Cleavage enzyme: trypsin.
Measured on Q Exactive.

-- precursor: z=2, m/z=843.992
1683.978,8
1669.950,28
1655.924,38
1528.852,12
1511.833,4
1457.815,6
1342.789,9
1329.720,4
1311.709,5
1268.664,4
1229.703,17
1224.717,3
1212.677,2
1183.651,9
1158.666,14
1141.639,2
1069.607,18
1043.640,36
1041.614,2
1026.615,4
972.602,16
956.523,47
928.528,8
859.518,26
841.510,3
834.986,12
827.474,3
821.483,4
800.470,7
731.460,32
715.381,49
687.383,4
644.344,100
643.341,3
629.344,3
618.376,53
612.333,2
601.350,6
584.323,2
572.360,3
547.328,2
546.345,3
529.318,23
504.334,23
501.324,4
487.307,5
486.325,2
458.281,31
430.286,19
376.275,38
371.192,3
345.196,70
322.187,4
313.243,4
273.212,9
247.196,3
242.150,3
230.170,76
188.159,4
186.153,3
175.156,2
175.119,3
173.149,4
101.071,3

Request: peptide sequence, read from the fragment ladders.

The precursor appears at m/z 843.992 with charge 2+; its neutral mass is 1685.969 Da.

y ladder (C-terminus first), start = water + proton (19.018):
y1 376.275: +357.257 = K(+229.16)
y2 504.334: +128.059 = Q
y3 618.376: +114.042 = N
y4 731.460: +113.084 = L/I
y5 859.518: +128.058 = Q
y6 972.602: +113.084 = L/I
y7 1043.640: +71.038 = A
y8 1158.666: +115.026 = D
y9 1229.703: +71.037 = A
y10 1342.789: +113.086 = L/I
From: last y ion; to: whole peptide (MH+); difference: 344.19 = D with the terminal +229.16

From a start of one proton (1.007), the b ions read from the N-terminal end:
b1 345.196: +344.189 = D with the terminal +229.16
b2 458.281: +113.085 = L/I
b3 529.318: +71.037 = A
b4 644.344: +115.026 = D
b5 715.381: +71.037 = A
b7 956.523: +241.142 = a gap, perhaps L/I + Q
b8 1069.607: +113.084 = L/I
b9 1183.651: +114.044 = N
b10 1311.709: +128.058 = Q
From the end of the b ladder to the whole peptide (MH+, less water): 357.26 = K(+229.16)

[TMT6plex]-DIADALQINQK[TMT6plex] is the matched peptide, and its calculated mass is 1685.972 Da. The mass differences alone cannot distinguish L from I.

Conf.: 99%
Matched peaks:
  644.344 b4
  230.170 intact tag
  345.196 b1
  618.376 y3
  715.381 b5
  956.523 b7
  376.275 y1
  1043.640 y7
  731.460 y4
  458.281 b2
  859.518 y5
  529.318 b3
  504.334 y2
  430.286 a2
  1069.607 b8
  1229.703 y9
  972.602 y6
  1158.666 y8
  834.986 p-H2O^2
  1342.789 y10
  1183.651 b9
  928.528 a7
  601.350 y3-NH3
  1311.709 b10
  487.307 y2-NH3
  1026.615 y7-NH3
  501.324 a3
  687.383 a5
  101.071 Q immonium
  242.150 internal LQ
  371.192 internal IADA
  1212.677 y9-NH3
  1041.614 a8
  1141.639 y8-NH3
  486.325 y2-H2O